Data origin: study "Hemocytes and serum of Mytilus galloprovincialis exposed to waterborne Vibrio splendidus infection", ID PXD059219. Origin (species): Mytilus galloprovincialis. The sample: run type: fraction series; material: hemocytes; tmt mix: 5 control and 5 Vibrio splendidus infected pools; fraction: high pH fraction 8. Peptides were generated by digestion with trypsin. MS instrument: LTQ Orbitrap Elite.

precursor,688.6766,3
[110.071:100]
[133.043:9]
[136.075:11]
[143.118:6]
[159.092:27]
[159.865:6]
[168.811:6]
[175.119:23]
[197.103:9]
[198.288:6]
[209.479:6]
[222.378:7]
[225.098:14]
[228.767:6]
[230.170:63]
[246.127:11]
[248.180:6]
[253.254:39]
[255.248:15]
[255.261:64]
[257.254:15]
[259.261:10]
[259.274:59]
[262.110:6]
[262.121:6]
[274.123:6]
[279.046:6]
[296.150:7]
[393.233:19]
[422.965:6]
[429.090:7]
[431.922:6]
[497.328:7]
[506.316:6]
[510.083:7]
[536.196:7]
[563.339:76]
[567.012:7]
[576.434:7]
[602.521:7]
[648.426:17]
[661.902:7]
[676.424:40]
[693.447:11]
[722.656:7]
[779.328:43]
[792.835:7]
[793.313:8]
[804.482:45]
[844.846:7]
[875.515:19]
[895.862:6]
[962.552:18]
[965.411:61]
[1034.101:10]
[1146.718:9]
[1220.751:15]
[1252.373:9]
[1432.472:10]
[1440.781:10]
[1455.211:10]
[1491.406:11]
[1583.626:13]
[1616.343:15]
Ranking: {"[TMT6plex]-YLGLQASHWC[Carbamidomethyl]LC[Carbamidomethyl]GNR": "confident"}
Mods: a TMT 6/10/11-plex tag on the N-terminus, carbamidomethylation on C10 and carbamidomethylation on C12; Calculated mass: 2063.0032 Da; Precursor mass error: +2.3 ppm; Matched intensity: 55%; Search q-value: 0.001; From protein: WSC domain-containing protein (MGAL_10B067460, A0A8B6EF31); Species: Mytilus galloprovincialis; Measured neutral mass: 2063.008 Da; Stretches of unproven order: C10-N14
Annotation:
[110.071:100] [imm(H)]
[133.043:9] [imm(C(cam))]
[136.075:11] [imm(Y)]
[143.118:6] [?]
[159.092:27] [imm(W)]
[159.865:6] [?]
[168.811:6] [?]
[175.119:23] [y1]
[197.103:9] [int(SH-CO)]
[198.288:6] [?]
[209.479:6] [?]
[222.378:7] [?]
[225.098:14] [int(SH)]
[228.767:6] [?]
[230.170:63] [tag ion]
[246.127:11] [int(C[Carbamidomethyl]L-CO)]
[248.180:6] [?]
[253.254:39] [?]
[255.248:15] [?]
[255.261:64] [?]
[257.254:15] [?]
[259.261:10] [?]
[259.274:59] [?]
[262.110:6] [?]
[262.121:6] [?]
[274.123:6] [int(C[Carbamidomethyl]L)]
[279.046:6] [?]
[296.150:7] [?]
[393.233:19] [b1]
[422.965:6] [?]
[429.090:7] [?]
[431.922:6] [?]
[497.328:7] [?]
[506.316:6] [b2]
[510.083:7] [?]
[536.196:7] [?]
[563.339:76] [b3]
[567.012:7] [?]
[576.434:7] [?]
[602.521:7] [?]
[648.426:17] [a4]
[661.902:7] [?]
[676.424:40] [b4]
[693.447:11] [?]
[722.656:7] [?]
[779.328:43] [y6]
[792.835:7] [?]
[793.313:8] [?]
[804.482:45] [b5]
[844.846:7] [?]
[875.515:19] [b6]
[895.862:6] [?]
[962.552:18] [b7]
[965.411:61] [y7]
[1034.101:10] [?]
[1146.718:9] [?]
[1220.751:15] [?]
[1252.373:9] [?]
[1432.472:10] [?]
[1440.781:10] [?]
[1455.211:10] [?]
[1491.406:11] [?]
[1583.626:13] [?]
[1616.343:15] [?]